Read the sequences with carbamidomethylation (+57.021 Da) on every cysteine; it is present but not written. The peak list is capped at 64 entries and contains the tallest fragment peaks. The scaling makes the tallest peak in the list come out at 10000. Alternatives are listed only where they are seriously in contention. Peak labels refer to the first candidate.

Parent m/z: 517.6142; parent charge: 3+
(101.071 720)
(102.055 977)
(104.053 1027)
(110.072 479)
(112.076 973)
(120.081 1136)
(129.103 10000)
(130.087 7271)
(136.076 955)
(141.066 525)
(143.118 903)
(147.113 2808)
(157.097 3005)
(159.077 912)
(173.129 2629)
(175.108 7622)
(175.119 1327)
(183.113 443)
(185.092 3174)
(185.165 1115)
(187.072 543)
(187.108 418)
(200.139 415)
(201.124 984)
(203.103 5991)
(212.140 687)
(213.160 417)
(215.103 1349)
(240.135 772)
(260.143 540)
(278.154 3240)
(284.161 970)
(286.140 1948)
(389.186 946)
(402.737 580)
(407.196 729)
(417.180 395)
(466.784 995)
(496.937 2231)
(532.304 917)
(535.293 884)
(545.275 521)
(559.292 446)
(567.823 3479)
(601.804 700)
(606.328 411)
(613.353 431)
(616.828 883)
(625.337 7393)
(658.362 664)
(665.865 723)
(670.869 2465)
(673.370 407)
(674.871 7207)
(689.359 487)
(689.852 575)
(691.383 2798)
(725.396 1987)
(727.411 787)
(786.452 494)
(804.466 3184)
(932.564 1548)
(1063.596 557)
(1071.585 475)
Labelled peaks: 147.11 y1 +K; 278.15 y2 +M; 407.20 y3 +E; 535.29 y4 +K; 691.38 y6 +GV; 804.47 y7 +L; 402.74 y7^2; 932.56 y8 +K; 466.78 y8^2; 1063.60 y9 +M; 532.30 y9^2; 567.82 y10^2 +A; 625.34 y11^2 +D; 674.87 y12^2 +V; 725.40 y13^2 +T; 203.10 b2 +TT; 129.10 y1-18; 130.09 y1-17; 260.14 y2-18; 389.19 y3-18; 673.37 y6-18; 786.45 y7-18; 616.83 y11-17^2; 665.87 y12-18^2; 185.09 b2-18; 284.16 b3-18; 175.11 a2; 157.10 int(GV); 159.08 int(DA-28); 173.13 int(TV-28); 183.11 int(TV-18); 187.07 int(DA); 187.11 int(VD-28); 201.12 int(TV); 215.10 int(VD); 286.14 int(VDA); 417.18 int(VDAM); 102.06 Imm-E; 104.05 Imm-M
Top candidate: TTVDAMKLGVKEMK - very high
Modifications: none
Theoretical neutral mass: 1549.8208 Da
Precursor mass error: -0.0 ppm
Matched intensity: 82%
Backbone bonds with an ion: 12 of 13
Taxon: Homo sapiens
Order not shown by the fragments: G9-V10

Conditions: The sample was sourced from Homo sapiens. Sample conditions: strain: K562; material: cytoplasmic fraction; extract: total protein; method: nanoLC-MS/MS Q Exactive Plus, data-dependent. The sample was digested using trypsin. How were the ions fragmented? By HCD.